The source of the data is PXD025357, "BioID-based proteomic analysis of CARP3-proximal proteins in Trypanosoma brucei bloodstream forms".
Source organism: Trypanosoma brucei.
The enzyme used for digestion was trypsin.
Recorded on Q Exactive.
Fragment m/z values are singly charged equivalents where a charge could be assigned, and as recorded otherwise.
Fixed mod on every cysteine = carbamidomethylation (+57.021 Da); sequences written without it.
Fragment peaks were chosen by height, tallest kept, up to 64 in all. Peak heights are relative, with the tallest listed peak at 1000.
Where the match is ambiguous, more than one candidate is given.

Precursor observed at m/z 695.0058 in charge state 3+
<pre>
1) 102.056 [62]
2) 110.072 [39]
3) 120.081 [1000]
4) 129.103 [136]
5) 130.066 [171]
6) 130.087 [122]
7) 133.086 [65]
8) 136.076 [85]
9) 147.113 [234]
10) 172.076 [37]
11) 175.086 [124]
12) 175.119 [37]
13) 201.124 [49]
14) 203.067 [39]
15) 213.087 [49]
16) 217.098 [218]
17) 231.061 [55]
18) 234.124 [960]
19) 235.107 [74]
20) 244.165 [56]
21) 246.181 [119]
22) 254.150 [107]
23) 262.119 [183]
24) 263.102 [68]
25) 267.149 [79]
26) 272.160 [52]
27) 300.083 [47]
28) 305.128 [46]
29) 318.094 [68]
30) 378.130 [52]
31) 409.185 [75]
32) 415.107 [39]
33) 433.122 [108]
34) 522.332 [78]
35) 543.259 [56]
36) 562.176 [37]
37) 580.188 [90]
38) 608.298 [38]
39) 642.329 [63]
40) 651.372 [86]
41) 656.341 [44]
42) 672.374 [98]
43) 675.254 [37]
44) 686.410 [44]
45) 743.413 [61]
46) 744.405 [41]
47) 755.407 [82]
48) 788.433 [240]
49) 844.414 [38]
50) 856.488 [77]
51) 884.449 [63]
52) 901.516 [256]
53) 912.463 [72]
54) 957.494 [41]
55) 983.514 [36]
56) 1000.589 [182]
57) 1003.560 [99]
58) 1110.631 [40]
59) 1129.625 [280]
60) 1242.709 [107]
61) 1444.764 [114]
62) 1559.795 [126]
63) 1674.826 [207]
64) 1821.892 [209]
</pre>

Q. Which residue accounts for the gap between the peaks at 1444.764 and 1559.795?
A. The residue mass of aspartate (D) is 115.027, which matches the gap of 115.031.

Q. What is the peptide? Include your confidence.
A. NFFDDSDIEVLHEYLVK
Probability: 99%

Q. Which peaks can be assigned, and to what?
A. 120.081 -> immonium F, 234.124 -> a(2), 1129.625 -> y(9), 901.516 -> y(7), 788.433 -> y(6), 147.113 -> y(1), 1821.892 -> y(15), 1674.826 -> y(14), 262.119 -> b(2), 1000.589 -> y(8), 129.103 -> y(1)-H2O, 1559.795 -> y(13), 130.087 -> y(1)-NH3, 246.181 -> y(2), 1444.764 -> y(12), 433.122 -> int DDSD, 1242.709 -> y(10), 651.372 -> y(5), 136.076 -> immonium Y, 522.332 -> y(4), 409.185 -> b(3), 235.107 -> int FD-CO, 318.094 -> int DDS, 263.102 -> int FD, 102.056 -> immonium E, 543.259 -> int LHEY, 231.061 -> int DD, 378.130 -> int FDD, 300.083 -> int DDS-H2O, 203.067 -> int DS, 110.072 -> immonium H